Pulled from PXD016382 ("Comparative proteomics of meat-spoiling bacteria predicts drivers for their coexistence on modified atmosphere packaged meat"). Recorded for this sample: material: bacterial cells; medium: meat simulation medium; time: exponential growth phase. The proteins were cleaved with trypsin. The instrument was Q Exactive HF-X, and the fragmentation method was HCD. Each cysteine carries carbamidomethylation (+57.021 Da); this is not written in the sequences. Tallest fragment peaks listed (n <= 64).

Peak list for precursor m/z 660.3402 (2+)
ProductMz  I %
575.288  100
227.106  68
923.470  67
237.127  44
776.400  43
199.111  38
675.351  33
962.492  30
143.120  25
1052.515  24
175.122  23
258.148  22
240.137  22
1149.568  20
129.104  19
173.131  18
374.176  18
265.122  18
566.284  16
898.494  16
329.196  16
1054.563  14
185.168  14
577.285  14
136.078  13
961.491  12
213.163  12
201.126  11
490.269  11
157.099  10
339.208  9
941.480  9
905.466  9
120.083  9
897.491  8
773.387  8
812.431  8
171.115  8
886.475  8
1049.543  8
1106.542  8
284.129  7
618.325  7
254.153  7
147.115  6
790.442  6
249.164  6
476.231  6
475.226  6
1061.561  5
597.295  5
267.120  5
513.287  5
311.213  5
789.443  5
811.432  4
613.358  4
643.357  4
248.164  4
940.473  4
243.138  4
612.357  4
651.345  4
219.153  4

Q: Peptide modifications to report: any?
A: Nope.

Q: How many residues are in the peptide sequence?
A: Residue count: 12.

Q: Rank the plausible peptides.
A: GLPEFTGQSIDR
Assignment confidence: almost certain
Runners-up: none found

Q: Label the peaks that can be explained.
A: 175.122 -> y(1); 490.269 -> y(4); 618.325 -> y(5); 675.351 -> y(6); 776.400 -> y(7); 923.470 -> y(8); 1052.515 -> y(9); 1149.568 -> y(10); 575.288 -> y(10)^2; 171.115 -> b(2); 905.466 -> y(8)-18; 566.284 -> y(10)-18^2; 143.120 -> a(2); 374.176 -> int. PEF; 475.226 -> int. PEFT; 120.083 -> Imm-F
Another precursor seems to contribute: TYLETLGYETK (2+), giving 147.115 -> y(1); 248.164 -> y(2); 265.122 -> b(2); 597.295 -> y(5); 811.432 -> y(7); 940.473 -> y(8); 941.480 -> b(8)